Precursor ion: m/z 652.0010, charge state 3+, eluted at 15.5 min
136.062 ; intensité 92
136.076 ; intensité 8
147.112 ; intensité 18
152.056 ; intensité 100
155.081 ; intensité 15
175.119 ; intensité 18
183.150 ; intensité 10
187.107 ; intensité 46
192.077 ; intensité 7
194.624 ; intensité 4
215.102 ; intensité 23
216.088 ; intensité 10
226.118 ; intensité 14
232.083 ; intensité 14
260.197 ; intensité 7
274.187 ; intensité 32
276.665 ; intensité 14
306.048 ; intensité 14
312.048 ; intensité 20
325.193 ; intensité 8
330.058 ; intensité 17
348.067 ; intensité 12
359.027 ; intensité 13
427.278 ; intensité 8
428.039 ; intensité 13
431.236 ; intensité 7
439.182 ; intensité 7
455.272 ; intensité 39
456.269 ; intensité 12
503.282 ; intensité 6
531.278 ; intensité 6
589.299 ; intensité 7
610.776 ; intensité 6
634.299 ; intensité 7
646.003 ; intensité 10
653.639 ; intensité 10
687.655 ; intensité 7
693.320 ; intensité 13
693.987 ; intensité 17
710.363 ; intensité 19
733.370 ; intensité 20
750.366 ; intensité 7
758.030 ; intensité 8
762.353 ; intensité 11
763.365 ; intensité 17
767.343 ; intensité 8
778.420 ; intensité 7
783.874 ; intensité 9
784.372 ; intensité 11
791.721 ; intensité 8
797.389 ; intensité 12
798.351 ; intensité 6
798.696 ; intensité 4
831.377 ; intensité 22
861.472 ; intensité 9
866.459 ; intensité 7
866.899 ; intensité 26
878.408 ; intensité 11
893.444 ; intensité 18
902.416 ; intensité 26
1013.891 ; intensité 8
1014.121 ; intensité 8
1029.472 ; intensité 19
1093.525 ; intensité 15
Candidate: ARGGLPPEDAEKTEDQLK (99%)
Calculated mass: 1952.9803 Da
Precursor mass error: +0.4 ppm
Intensity explained: 24%
Cleavages seen: 11 of 17
Precursor neutral mass: 1952.981 Da
Fragment ions: y1 +K 147.11, y2 +L 260.20, y4 +DQ 503.28, y6 +TE 733.37, y7 +K 861.47, y7^2+ 431.24, y9^2+ +AE 531.28, y13^2+ 750.37, b5 455.27, b6^2+ +P 276.67, b7^2+ +P 325.19, b8 +E 778.42, b9 +D 893.44, b11 +AE 1093.53, b15^2+ 783.87, y12-17^2+ 693.32, a5 427.28, parent-18^3+ 646.00, int(PPED) 439.18, b15^2+ isotope 784.37

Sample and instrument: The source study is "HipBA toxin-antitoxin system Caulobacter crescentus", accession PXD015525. The biological material was derived from Caulobacter vibrioides NA1000. Cells lysed by pressure disruption, TCA/acetone protein precipitation, Lys-C/trypsin digestion, SCX fractionation, Fe-IMAC phosphopeptide enrichment; nano-LC C18 reversed phase, Q Exactive data-dependent MS/MS, positive mode. Sample details: strain: NA1000; material: cells; genotype: wild type; time: exponential phase; medium: PYE; extract: SCX fraction, IMAC phosphopeptide enrichment. The digestion used trypsin. Fragment spectra were generated by HCD and measured on Q Exactive.